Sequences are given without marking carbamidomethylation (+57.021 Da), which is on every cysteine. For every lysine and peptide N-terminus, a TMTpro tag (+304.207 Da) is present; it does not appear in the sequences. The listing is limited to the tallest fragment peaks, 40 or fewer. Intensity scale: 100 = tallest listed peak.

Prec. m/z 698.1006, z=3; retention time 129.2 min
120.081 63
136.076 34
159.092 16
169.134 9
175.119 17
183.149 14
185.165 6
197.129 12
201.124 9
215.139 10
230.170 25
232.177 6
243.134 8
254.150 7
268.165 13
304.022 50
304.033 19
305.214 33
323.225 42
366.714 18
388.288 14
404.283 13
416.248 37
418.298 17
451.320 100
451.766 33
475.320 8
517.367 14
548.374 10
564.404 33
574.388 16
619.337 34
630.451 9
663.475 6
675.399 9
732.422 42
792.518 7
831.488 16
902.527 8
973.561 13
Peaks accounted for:
451.320,y1
564.404,y2
663.475,y3
792.518,y4
619.337,b3
732.422,b4
831.488,b5
902.527,b6
973.561,b7
305.214,tag ion
Potential peptides: {"QADIVAALTLEVLK": 0.99}
Modifications: only the fixed ones | Formula: C83[13C]14H168N18[15N]4O27 | Theoretical neutral mass: 2091.2800 Da | Error: -0.0 ppm | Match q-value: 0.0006 | Protein match: Histidine ammonia-lyase (Hal, P21213) | Precursor neutral mass: 2091.280 Da | Residues whose order the peaks leave open: Q1-D3, L8-L10

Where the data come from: In terms of species, the sample is from Rattus norvegicus. The sample: strain: Wistar (RjHan:WI), male; material: liver; fraction: 1. Proteins were subjected to digestion with trypsin. The measurements used Q Exactive HF as the mass spectrometer and HCD for fragmentation.